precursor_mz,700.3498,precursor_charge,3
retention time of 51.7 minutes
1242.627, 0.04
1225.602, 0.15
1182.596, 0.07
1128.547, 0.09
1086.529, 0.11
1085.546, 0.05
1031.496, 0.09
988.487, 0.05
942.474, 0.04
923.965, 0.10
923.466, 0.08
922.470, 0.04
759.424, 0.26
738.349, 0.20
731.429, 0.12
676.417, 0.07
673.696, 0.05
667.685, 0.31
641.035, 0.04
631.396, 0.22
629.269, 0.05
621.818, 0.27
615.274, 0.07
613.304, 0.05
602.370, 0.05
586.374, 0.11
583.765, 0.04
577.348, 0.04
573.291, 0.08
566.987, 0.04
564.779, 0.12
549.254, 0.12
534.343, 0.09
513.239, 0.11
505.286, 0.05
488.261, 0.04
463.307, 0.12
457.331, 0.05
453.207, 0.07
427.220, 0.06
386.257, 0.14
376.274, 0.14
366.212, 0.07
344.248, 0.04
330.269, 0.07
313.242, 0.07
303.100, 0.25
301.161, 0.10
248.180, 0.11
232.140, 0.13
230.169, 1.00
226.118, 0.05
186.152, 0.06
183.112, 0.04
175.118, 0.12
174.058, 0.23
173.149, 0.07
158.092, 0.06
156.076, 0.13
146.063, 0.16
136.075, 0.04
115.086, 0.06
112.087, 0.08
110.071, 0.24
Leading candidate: [+42.0106]-MEVK[+229.1629]PPPGRPQPDS[+79.9663]GR (0.99)
Formula: C84[13C]4H145N25[15N]O29PS | Theoretical neutral mass: 2098.0234 Da | Precursor error: +2.0 ppm | Bond coverage: 5 of 15 | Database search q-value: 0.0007 | Protein's organism: Homo sapiens | Measured neutral mass: 2098.028 Da | Order not fixed by the main ion series: V3-K4, P5-S14
Assignments: {"y1": 175.118, "y2": 232.140, "b1": 174.058, "b2": 303.100, "b4": 759.424, "y1-NH3": 158.092, "y3-H3PO4": 301.161, "y5-H3PO4": 513.239, "y7-H3PO4": 738.349, "y11-H3PO4(2+)": 573.291, "y12-H3PO4": 1242.627, "y12-H3PO4(2+)": 621.818, "a1": 146.063, "a4": 731.429, "precursor-H3PO4(3+)": 667.685, "PPPGR internal": 505.286, "EVK[+229.1629] internal": 586.374, "immonium R-NH3": 112.087, "tag ion": 230.169}

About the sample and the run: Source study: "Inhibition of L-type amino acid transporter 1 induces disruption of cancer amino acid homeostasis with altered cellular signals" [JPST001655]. Sample organism: Homo sapiens. Experimental condition: material: biliary tract cancer cells; strain: KKU-100; time: 15 min; extract: Fe(III)-IMAC phosphopeptide enrichment. Digest: trypsin. Mass spectrometer: Q Exactive.